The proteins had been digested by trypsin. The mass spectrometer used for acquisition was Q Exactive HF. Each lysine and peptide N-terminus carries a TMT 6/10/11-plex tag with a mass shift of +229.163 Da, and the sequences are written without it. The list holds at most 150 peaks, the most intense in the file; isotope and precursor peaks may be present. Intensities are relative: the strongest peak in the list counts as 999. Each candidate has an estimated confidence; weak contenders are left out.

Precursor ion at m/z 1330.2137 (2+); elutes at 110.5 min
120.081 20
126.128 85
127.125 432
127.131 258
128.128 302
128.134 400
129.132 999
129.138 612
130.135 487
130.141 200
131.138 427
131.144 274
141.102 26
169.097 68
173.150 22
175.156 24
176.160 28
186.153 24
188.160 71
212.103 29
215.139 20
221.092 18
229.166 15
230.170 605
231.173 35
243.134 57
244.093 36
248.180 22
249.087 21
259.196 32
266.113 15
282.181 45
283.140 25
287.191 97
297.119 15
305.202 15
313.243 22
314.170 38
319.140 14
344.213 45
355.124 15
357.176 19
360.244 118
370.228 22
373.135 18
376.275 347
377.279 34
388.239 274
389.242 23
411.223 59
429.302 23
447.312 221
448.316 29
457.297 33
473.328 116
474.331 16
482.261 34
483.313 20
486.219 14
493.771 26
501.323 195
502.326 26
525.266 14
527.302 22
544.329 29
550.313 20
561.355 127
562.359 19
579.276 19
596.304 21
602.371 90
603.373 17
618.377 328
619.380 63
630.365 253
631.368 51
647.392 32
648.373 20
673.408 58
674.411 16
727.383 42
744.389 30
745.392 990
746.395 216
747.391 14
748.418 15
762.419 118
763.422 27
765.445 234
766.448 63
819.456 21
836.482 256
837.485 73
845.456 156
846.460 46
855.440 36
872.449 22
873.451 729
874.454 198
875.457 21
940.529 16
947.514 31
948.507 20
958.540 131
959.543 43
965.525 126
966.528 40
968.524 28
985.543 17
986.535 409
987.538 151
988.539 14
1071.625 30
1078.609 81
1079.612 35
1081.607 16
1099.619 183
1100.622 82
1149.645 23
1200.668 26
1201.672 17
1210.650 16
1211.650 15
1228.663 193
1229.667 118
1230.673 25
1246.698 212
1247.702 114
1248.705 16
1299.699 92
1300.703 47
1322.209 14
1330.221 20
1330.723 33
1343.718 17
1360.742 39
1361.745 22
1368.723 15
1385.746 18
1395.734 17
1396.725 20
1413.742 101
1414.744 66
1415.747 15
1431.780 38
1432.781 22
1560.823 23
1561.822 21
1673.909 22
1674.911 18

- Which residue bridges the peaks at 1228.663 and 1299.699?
  The gap amounts to 71.036; the matching residue is alanine (A) at residue mass 71.037.

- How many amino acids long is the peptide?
  Residue count: 21.

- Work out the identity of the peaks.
  y1+ +K: 376.275
y2+ +A: 447.312
y3+ +N: 561.355
y4+ +G: 618.377
y5+ +F: 765.445
y6+ +A: 836.482
y7+ +E: 965.525
y8+ +L: 1078.609
y9+ +A: 1149.645
y10+ +P: 1246.698
y11+ +N: 1360.742
y12+ +A: 1431.780
y13+ +E: 1560.823
y14+ +I: 1673.909
b1+ +G: 287.191
b2+ +T: 388.239
b3+ +L: 501.323
b4+ +E: 630.365
b5+ +D: 745.392
b6+ +Q: 873.451
b7+ +I: 986.535
b8+ +I: 1099.619
b9+ +E: 1228.663
b10+ +A: 1299.699
b11+ +N: 1413.742
y2-H2O+: 429.302
y3-NH3+: 544.329
y5-NH3+: 748.418
y6-NH3+: 819.456
y7-H2O+: 947.514
y11-NH3+: 1343.718
b2-H2O+: 370.228
b3-H2O+: 483.313
b5-H2O+: 727.383
b6-H2O+: 855.440
b7-H2O+: 968.524
b8-H2O+: 1081.607
b9-H2O+: 1210.650
b11-H2O+: 1395.734
b11-NH3+: 1396.725
a1+: 259.196
a2+: 360.244
a3+: 473.328
a4+: 602.371
a6+: 845.456
a7+: 958.540
a8+: 1071.625
a9+: 1200.668
a11+: 1385.746
precursor++: 1330.221
internal PA-CO: 141.102
internal PA: 169.097
internal NP: 212.103
internal TL: 215.139
internal LE: 243.134
internal DQ: 244.093
internal PAL: 282.181
internal ANP: 283.140
internal IEA: 314.170
internal FGN: 319.140
internal EDQ-H2O: 355.124
internal DQI: 357.176
internal EDQ: 373.135
internal PALE: 411.223
internal PALEA: 482.261
internal LEDQ: 486.219
Imm-F: 120.081
intact tag: 230.170
tag reporter: 126.128
tag reporter: 127.125
tag reporter: 127.131
tag reporter: 128.128
tag reporter: 128.134
tag reporter: 129.132
tag reporter: 129.138
tag reporter: 130.135
tag reporter: 130.141
tag reporter: 131.138
tag reporter: 131.144
intact tag isotope: 231.173
y1+ isotope: 377.279
b2+ isotope: 389.242
y2+ isotope: 448.316
a3+ isotope: 474.331
b3+ isotope: 502.326
y3+ isotope: 562.359
a4+ isotope: 603.373
y4+ isotope: 619.380
b4+ isotope: 631.368
b5+ isotope: 746.395
y5+ isotope: 766.448
y6+ isotope: 837.485
a6+ isotope: 846.460
b6+ isotope: 874.454
b6+ 2nd isotope: 875.457
a7+ isotope: 959.543
y7+ isotope: 966.528
b7+ isotope: 987.538
b7+ 2nd isotope: 988.539
y8+ isotope: 1079.612
b8+ isotope: 1100.622
a9+ isotope: 1201.672
b9-H2O+ isotope: 1211.650
b9+ isotope: 1229.667
b9+ 2nd isotope: 1230.673
y10+ isotope: 1247.702
y10+ 2nd isotope: 1248.705
b10+ isotope: 1300.703
precursor++ isotope: 1330.723
y11+ isotope: 1361.745
b11+ isotope: 1414.744
b11+ 2nd isotope: 1415.747
y12+ isotope: 1432.781
y13+ isotope: 1561.822
y14+ isotope: 1674.911

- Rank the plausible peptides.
  1. GTLEDQIIEANPALEAFGNAK [0.99]